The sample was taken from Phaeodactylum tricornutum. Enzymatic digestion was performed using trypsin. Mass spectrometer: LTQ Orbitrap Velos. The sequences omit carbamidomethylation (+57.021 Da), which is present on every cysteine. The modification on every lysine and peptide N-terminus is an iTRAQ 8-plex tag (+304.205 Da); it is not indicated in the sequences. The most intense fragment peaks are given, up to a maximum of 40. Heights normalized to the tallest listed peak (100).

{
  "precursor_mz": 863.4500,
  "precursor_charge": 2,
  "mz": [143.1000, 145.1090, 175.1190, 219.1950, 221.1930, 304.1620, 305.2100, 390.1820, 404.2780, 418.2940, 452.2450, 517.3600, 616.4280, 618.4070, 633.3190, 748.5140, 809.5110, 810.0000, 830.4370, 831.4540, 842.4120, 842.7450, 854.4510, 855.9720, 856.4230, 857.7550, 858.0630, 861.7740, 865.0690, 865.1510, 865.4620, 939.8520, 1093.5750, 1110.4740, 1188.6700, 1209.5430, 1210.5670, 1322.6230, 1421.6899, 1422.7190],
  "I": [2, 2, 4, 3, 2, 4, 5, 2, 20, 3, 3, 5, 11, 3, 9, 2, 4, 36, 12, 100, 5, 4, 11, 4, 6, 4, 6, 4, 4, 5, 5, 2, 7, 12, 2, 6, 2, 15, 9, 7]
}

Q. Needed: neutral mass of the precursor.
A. Using (m/z − 1.00728) × 2, the mass is 1724.885 Da.

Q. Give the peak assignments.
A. 175.1190 (y1), 304.1620 (y2), 633.3190 (y5), 1110.4740 (y10), 1209.5430 (y11), 1322.6230 (y12), 404.2780 (b1), 517.3600 (b2), 616.4280 (b3), 1093.5750 (b8), 1422.7190 (b11), 1188.6700 (b9-H2O), 831.4540 (precursor-CH4SO++), 854.4510 (precursor-H2O++), 305.2100 (tag ion)

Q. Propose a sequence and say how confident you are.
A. VLVGSM[Oxidation]ADLSEER
Confidence in the match: 0.99

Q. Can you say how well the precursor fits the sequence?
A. The m/z should be 863.4534 in theory, so the error is -3.9 ppm.

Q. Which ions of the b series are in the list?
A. b1, b2, b3, b8 and b11.